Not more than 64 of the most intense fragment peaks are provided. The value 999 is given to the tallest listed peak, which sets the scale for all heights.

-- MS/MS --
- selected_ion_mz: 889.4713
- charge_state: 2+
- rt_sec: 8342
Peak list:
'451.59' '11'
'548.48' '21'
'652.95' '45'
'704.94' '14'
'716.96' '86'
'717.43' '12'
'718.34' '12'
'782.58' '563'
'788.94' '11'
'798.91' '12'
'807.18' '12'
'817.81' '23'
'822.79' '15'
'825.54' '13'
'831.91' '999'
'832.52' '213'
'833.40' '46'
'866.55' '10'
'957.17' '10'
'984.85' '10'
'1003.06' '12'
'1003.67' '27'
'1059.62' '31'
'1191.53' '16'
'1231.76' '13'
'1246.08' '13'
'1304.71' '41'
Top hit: (tmtpro)-VSPYDPLDLQMVP
Match probability: 90%
Not ruled out: none found
Mods: a TMTpro tag on the N-terminus | Elemental formula: C75[13C]7H129N15[15N]2O24S | Precursor mass error: -0.7 ppm | Matched intensity: 3% | Bonds covered: 1 of 12 | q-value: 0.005 | Taxon: Mus musculus | Order not fixed by the main ion series: V1-L9, Q10-P13
Peak assignments: b7-NH3 (1059.62), b9 (1304.71)

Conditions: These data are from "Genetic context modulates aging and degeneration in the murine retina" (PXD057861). Sampled organism(s): Mus musculus. Protease used: trypsin. These are CID spectra acquired on Orbitrap Eclipse. The fragment scans are low resolution (about ±0.5 m/z).